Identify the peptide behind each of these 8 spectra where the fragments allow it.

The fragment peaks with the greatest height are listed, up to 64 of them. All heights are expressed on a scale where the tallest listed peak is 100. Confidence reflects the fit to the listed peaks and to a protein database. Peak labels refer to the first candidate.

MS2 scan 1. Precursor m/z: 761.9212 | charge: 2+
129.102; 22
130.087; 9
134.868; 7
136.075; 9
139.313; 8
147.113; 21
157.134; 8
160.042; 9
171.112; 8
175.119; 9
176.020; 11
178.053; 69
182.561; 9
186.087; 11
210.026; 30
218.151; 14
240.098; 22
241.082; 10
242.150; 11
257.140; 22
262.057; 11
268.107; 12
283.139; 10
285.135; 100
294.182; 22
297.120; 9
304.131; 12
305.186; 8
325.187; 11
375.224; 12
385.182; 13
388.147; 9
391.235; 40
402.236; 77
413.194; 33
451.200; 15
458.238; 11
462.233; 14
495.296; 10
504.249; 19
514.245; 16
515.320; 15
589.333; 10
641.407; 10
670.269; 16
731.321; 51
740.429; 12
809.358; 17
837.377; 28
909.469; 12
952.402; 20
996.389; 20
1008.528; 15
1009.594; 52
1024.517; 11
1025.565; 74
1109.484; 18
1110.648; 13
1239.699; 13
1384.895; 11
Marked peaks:
147.113,y1
218.151,y2
305.186,y3
402.236,y4
515.320,y5
1110.648,y11
285.135,b2
413.194,b3
514.245,b4
1008.528,b9
129.102,y1-H2O
130.087,y1-NH3
257.140,a2
283.139,int(PAN)
495.296,int(PANIV)
Putative peptide: FHQTPANIVIPSAK (confidence 99%)
PTMs: none
Mass error: -1.7 ppm
Organism: Mus musculus

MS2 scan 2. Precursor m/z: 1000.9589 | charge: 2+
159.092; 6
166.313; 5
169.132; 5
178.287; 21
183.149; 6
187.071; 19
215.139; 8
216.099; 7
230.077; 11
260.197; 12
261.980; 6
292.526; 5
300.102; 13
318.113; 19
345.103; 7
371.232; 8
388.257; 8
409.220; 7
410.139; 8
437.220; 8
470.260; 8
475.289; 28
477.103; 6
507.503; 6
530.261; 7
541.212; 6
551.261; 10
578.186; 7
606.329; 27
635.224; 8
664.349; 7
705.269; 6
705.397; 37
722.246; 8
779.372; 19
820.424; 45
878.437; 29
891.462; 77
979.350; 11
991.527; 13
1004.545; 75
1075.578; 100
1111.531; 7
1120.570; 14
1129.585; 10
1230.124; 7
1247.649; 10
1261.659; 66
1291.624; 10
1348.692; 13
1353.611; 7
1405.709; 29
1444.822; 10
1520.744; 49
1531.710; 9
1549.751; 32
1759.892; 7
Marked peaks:
260.197,y2
388.257,y3
475.289,y4
606.329,y5
705.397,y6
820.424,y7
891.462,y8
1004.545,y9
1075.578,y10
1261.659,y11
1348.692,y12
1405.709,y13
1520.744,y14
187.071,b2
318.113,b3
371.232,y3-NH3
300.102,b3-H2O
578.186,b5-H2O
722.246,b7-H2O
216.099,int(SQ)
410.139,int(MYD)
159.092,imm(W)
Putative peptide: EGMYDGSWALADVMSQLK (confidence 99%)
PTMs: none
Mass error: +0.6 ppm
Organism: Mus musculus

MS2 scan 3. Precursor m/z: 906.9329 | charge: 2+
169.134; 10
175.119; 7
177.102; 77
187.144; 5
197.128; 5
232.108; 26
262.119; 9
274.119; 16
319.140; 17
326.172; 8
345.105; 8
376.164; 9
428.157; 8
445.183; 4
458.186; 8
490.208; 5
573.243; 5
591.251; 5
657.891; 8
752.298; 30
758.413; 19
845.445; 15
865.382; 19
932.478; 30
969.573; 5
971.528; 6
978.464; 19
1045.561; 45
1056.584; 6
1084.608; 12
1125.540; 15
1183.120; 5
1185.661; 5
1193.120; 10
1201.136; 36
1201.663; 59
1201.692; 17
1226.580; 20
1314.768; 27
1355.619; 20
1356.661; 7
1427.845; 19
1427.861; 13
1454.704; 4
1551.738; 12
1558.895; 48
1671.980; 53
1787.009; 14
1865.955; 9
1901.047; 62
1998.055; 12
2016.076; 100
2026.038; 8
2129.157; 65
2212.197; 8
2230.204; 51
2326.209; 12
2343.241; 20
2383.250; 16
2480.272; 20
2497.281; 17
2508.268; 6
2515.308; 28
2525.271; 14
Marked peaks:
175.119,y1
752.298,y7
865.382,y8
978.464,y9
1125.540,y10
1226.580,y11
1355.619,y12
1454.704,y13
1551.738,y14
262.119,b2
Putative peptide: FNPVETFLLGSC(+57.02)ASDR (confidence 90%)
PTMs: carbamidomethylation on C12
Mass error: +0.0 ppm
Organism: Mus musculus

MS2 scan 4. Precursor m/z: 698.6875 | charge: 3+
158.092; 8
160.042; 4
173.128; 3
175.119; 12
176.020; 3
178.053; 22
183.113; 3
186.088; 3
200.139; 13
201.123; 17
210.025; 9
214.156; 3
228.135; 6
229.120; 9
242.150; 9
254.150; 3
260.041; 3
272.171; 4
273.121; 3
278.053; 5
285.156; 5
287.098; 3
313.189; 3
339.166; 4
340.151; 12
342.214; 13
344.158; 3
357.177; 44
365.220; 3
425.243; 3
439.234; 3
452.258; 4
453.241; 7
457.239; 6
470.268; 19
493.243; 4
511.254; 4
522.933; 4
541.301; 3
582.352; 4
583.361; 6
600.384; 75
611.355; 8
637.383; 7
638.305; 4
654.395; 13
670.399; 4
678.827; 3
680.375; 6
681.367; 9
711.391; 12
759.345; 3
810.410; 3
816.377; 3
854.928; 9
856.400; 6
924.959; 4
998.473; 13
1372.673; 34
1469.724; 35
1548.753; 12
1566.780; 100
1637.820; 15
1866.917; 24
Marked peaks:
175.119,y1
272.171,y2
582.352,y5
711.391,y6
1372.673,y13
1469.724,y14
1566.780,y15
1637.820,y16
854.928,y17 2+
1866.917,y19
228.135,b2
285.156,b3
457.239,b5
158.092,y1-NH3
810.410,y16-H2O 2+
924.959,y19-H2O 2+
439.234,b5-H2O
511.254,b6-NH3
200.139,a2
339.166,int(PPGS)
Putative peptide: NLGTAAPPPPGSHADEPGRPR (confidence 99%)
PTMs: none
Mass error: +0.2 ppm
Organism: Mus musculus

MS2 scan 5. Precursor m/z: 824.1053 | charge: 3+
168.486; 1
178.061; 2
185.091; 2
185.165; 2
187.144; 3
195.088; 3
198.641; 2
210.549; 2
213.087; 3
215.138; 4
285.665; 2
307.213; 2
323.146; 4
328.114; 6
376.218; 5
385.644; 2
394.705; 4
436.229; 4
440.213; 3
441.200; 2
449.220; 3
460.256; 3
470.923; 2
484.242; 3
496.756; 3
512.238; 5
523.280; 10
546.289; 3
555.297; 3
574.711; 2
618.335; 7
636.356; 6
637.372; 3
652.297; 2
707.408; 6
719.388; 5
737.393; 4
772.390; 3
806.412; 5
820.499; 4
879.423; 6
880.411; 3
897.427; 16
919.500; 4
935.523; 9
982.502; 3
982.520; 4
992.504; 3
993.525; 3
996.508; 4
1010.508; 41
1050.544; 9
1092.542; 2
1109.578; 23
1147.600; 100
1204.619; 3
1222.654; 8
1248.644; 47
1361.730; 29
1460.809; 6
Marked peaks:
376.218,y4
523.280,y5
707.408,y7
820.499,y8
935.523,y9
1050.544,y10
1147.600,y11
1248.644,y12
1361.730,y13
1460.809,y14
195.088,b2
323.146,b3
436.229,b4
636.356,b6
737.393,b7
897.427,b8
449.220,b8 2+
1010.508,b9
1109.578,b10
555.297,b10 2+
1222.654,b11
618.335,b6-H2O
719.388,b7-H2O
879.423,b8-H2O
880.411,b8-NH3
440.213,b8-H2O 2+
992.504,b9-H2O
496.756,b9-H2O 2+
1092.542,b10-NH3
546.289,b10-H2O 2+
982.520,a9
185.091,int(PD-CO)
187.144,int(IT-CO)
213.087,int(PD)
215.138,int(IT)
328.114,int(PDD)
441.200,int(PDDL)
512.238,int(PDDLA)
Putative peptide: GHQLSITC(+57.02)LVITPDDLAIFSAAK (confidence 99%)
PTMs: carbamidomethylation on C8
Mass error: +0.1 ppm
Organism: Mus musculus

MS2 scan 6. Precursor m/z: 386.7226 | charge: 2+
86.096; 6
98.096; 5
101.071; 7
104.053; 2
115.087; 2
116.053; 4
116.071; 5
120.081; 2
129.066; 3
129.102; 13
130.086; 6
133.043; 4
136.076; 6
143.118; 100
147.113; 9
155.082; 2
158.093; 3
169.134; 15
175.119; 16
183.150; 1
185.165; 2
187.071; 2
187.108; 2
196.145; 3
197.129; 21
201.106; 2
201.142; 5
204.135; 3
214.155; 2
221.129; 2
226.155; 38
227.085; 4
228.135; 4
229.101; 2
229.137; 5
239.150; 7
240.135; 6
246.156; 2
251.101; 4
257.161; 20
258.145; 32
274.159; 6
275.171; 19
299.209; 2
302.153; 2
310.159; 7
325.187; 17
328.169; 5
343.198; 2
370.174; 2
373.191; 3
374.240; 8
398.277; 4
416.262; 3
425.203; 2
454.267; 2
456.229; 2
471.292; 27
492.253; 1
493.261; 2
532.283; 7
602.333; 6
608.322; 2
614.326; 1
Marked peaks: no assignments
Putative peptide: unidentified

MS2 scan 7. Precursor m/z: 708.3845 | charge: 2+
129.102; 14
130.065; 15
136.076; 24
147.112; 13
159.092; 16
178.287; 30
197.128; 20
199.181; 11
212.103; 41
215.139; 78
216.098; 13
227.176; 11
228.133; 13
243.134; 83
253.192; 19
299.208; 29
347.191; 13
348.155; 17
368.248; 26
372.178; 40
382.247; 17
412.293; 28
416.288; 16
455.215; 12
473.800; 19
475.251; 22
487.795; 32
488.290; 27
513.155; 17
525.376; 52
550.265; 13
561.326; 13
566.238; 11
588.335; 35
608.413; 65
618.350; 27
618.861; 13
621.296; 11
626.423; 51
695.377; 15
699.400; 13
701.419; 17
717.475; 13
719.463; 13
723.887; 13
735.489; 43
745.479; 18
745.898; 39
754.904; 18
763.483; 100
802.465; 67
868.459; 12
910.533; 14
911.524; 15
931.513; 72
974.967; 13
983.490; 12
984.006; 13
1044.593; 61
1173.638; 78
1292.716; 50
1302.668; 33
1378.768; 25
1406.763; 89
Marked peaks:
147.112,y1
347.191,y3
475.251,y4
588.335,y5
701.419,y6
802.465,y7
931.513,y8
1044.593,y9
1173.638,y10
1302.668,y11
243.134,b2
372.178,b3
129.102,y1-H2O
215.139,a2
Putative peptide: IEELETLLQEAK (confidence 99%)
PTMs: none
Mass error: -0.8 ppm
Organism: Mus musculus

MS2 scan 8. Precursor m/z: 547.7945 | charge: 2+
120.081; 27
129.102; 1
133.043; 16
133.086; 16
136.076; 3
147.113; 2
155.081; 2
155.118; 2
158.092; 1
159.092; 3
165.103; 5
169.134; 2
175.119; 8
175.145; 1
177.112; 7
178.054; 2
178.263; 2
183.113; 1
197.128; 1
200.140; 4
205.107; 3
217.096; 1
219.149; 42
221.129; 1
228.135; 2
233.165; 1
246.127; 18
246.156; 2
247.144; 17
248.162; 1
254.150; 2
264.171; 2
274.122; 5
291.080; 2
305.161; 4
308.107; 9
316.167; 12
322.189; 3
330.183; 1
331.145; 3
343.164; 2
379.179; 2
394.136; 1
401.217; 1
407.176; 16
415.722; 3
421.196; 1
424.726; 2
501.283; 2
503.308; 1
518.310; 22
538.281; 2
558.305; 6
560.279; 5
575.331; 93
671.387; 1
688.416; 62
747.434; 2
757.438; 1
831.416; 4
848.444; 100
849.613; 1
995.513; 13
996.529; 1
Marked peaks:
175.119,y1
322.189,y2
518.310,y4
575.331,y5
688.416,y6
848.444,y7
424.726,y7 2+
995.513,y8
247.144,b2
407.176,b3
158.092,y1-NH3
305.161,y2-NH3
501.283,y4-NH3
558.305,y5-NH3
671.387,y6-NH3
831.416,y7-NH3
219.149,a2
379.179,a3
155.081,int(GP)
169.134,int(PV-CO)
197.128,int(PV)
246.127,int(C(+57.02)I-CO)
254.150,int(GPV)
274.122,int(C(+57.02)I)
308.107,int(FC(+57.02))
331.145,int(C(+57.02)IG)
401.217,int(GPVF)
120.081,imm(F)
133.043,imm(C(cam))
Putative peptide: VFC(+57.02)IGPVFR (confidence 99%)
PTMs: carbamidomethylation on C3
Mass error: +0.2 ppm
Organism: Mus musculus

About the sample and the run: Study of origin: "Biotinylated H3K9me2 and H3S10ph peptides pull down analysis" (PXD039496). The sample material stems from Mus musculus. Protein digestion was performed with trypsin. MS instrument: Orbitrap Fusion Lumos. Processing: isotope clusters collapsed and converted to charge 1; other peaks left as measured.